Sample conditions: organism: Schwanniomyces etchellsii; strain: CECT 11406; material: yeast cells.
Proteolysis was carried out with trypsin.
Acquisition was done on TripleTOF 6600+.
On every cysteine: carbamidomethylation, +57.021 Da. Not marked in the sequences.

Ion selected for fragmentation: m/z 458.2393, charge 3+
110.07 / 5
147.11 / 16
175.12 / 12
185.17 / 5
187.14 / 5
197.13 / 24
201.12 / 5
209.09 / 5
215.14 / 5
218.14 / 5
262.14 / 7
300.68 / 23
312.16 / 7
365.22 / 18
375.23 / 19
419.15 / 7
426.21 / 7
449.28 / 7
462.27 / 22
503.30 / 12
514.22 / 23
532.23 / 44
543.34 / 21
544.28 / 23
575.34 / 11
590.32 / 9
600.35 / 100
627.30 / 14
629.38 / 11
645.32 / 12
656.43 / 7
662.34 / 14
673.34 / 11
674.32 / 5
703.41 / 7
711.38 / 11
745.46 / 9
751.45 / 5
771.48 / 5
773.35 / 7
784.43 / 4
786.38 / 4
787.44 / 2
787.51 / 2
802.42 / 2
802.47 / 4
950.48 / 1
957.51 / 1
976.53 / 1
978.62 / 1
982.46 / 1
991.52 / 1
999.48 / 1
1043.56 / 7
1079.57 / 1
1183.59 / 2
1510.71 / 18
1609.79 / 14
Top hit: LSESDIQPQLSR
ID confidence: almost certain
Calculated monoisotopic mass: 1371.6994 Da | Precursor error: -2.4 ppm | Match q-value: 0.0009 | Stretches of unproven order: L1-S2, S4-D5, I6-Q7, L10-S11
Fragment annotation: 600.35 is y5, 532.23 is b5, 300.68 is y5²⁺, 514.22 is b5-H2O, 375.23 is y3, 627.30 is b6-H2O, 175.12 is y1, 503.30 is y4, 711.38 is y6-NH3, 312.16 is b3-H2O, 773.35 is b7, 1043.56 is y9, 201.12 is b2